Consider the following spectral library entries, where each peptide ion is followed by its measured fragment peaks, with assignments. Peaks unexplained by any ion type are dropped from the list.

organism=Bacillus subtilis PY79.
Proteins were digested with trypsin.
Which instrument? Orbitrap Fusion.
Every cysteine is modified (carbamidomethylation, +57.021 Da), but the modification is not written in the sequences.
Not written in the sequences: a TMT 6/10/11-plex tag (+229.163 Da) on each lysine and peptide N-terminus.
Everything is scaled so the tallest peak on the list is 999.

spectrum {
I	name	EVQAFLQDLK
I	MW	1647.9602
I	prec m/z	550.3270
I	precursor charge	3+
peak & m/z & height & Annotation \\
1 & 657.3791 & 999 & b4 \\
2 & 376.2766 & 901 & y1 \\
3 & 489.3612 & 585 & y2 \\
4 & 120.0808 & 575 & immonium F \\
5 & 586.3415 & 570 & b3 \\
6 & 804.4479 & 501 & b5 \\
7 & 230.1705 & 401 & tag ion \\
8 & 604.3885 & 394 & y3 \\
9 & 732.4476 & 248 & y4 \\
10 & 715.4221 & 163 & y4-NH3 \\
11 & 458.2822 & 159 & b2 \\
12 & 776.4529 & 151 & a5 \\
13 & 359.2135 & 98 & b1 \\
14 & 917.5312 & 78 & b6 \\
15 & 845.5306 & 72 & y5 \\
16 & 357.7217 & 65 & y4-H2O(2+) \\
17 & 714.4366 & 55 & y4-H2O \\
}
Estimated confidence: 99%

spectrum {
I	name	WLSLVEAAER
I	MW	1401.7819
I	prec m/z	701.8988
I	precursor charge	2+
peak & m/z & height & Annotation \\
1 & 1402.7942 & 999 & p \\
2 & 230.1709 & 788 & tag ion \\
3 & 175.1194 & 282 & y1 \\
4 & 987.5491 & 276 & y9 \\
5 & 729.4518 & 261 & b4 \\
6 & 828.5209 & 235 & b5 \\
7 & 874.4650 & 233 & y8 \\
8 & 416.2510 & 187 & b1 \\
9 & 957.5623 & 182 & b6 \\
10 & 446.2375 & 181 & y4 \\
11 & 616.3674 & 172 & b3 \\
12 & 388.2562 & 89 & a1 \\
13 & 529.3350 & 87 & b2 \\
14 & 1028.5989 & 80 & b7 \\
15 & 711.4417 & 48 & b4-H2O \\
}
Estimated confidence: 99%

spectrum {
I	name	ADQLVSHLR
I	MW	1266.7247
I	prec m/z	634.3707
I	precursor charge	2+
peak & m/z & height & Annotation \\
1 & 852.5066 & 999 & y7 \\
2 & 843.4791 & 980 & b6 \\
3 & 657.3789 & 897 & b4 \\
4 & 230.1708 & 721 & tag ion \\
5 & 416.2355 & 715 & b2 \\
6 & 756.4472 & 709 & b5 \\
7 & 110.0715 & 670 & immonium H \\
8 & 544.2943 & 616 & b3 \\
9 & 175.1193 & 593 & y1 \\
10 & 825.4688 & 476 & b6-H2O \\
11 & 980.5380 & 327 & b7 \\
12 & 967.5339 & 280 & y8 \\
13 & 962.5248 & 245 & b7-H2O \\
14 & 629.3837 & 224 & a4 \\
15 & 225.0988 & 202 & int SH \\
16 & 611.3664 & 181 & y5 \\
17 & 301.2081 & 173 & b1 \\
18 & 408.2367 & 173 & y3-NH3 \\
19 & 512.2956 & 163 & y4 \\
20 & 273.2132 & 161 & a1 \\
21 & 495.2688 & 153 & y4-NH3 \\
22 & 835.4823 & 148 & y7-NH3 \\
23 & 288.2038 & 136 & y2 \\
24 & 724.4482 & 132 & y6 \\
25 & 625.8594 & 127 & p-NH3(2+) \\
26 & 251.1510 & 125 & int HL \\
27 & 952.5402 & 116 & a7 \\
28 & 338.1832 & 116 & int SHL \\
29 & 815.4833 & 114 & a6 \\
30 & 728.4517 & 111 & a5 \\
31 & 425.2629 & 105 & y3 \\
32 & 197.1037 & 102 & int SH-CO \\
}
Estimated confidence: 99%

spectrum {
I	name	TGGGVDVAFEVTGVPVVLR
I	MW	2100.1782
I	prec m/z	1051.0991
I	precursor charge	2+
peak & m/z & height & Annotation \\
1 & 716.3795 & 999 & b6 \\
2 & 230.1707 & 796 & tag ion \\
3 & 1385.8158 & 401 & y13 \\
4 & 886.4846 & 394 & b8 \\
5 & 175.1194 & 327 & y1 \\
6 & 815.4476 & 308 & b7 \\
7 & 1162.5944 & 285 & b10 \\
8 & 583.3942 & 267 & y5 \\
9 & 1286.7491 & 241 & y12 \\
10 & 939.6006 & 205 & y9 \\
11 & 296.1976 & 198 & int VPV \\
12 & 197.1289 & 181 & int VP \\
13 & 331.2190 & 176 & b1 \\
14 & 1033.5531 & 165 & b9 \\
15 & 573.3571 & 159 & a5 \\
16 & 120.0811 & 159 & immonium F \\
17 & 502.2838 & 158 & b4 \\
18 & 1068.6409 & 146 & y10 \\
19 & 1215.7115 & 141 & y11 \\
20 & 840.5322 & 123 & y8 \\
21 & 303.2240 & 113 & a1 \\
22 & 601.3524 & 113 & b5 \\
23 & 739.4845 & 108 & y7 \\
24 & 445.2618 & 103 & b3 \\
25 & 169.1339 & 98 & int VP-CO \\
26 & 388.2405 & 95 & b2 \\
27 & 566.3677 & 90 & y5-NH3 \\
28 & 1770.9740 & 83 & y18 \\
}
Estimated confidence: 99%

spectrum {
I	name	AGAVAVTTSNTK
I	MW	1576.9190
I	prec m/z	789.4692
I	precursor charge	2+
peak & m/z & height & Annotation \\
1 & 1577.9282 & 999 & p \\
2 & 230.1705 & 697 & tag ion \\
3 & 599.3727 & 684 & b5 \\
4 & 429.2667 & 571 & b3 \\
5 & 528.3354 & 529 & b4 \\
6 & 880.4950 & 350 & y6 \\
7 & 698.4410 & 336 & b6 \\
8 & 1050.6010 & 264 & y8 \\
9 & 401.2717 & 235 & a3 \\
10 & 358.2294 & 229 & b2 \\
11 & 376.2764 & 207 & y1 \\
12 & 779.4476 & 201 & y5 \\
13 & 500.3404 & 194 & a4 \\
14 & 678.3997 & 185 & y4 \\
15 & 301.2078 & 180 & b1 \\
16 & 979.5634 & 169 & y7 \\
17 & 477.3244 & 150 & y2 \\
18 & 799.4890 & 145 & b7 \\
19 & 273.2129 & 138 & a1 \\
20 & 591.3675 & 112 & y3 \\
21 & 1277.7271 & 105 & y11 \\
22 & 1149.6682 & 91 & y9 \\
23 & 670.4468 & 69 & a6 \\
24 & 900.5369 & 66 & b8 \\
25 & 571.3777 & 64 & a5 \\
26 & 1101.6119 & 61 & b10 \\
27 & 781.4775 & 57 & b7-H2O \\
28 & 882.5263 & 53 & b8-H2O \\
29 & 987.5683 & 49 & b9 \\
30 & 969.5587 & 40 & b9-H2O \\
31 & 862.4847 & 37 & y6-H2O \\
}
Estimated confidence: 99%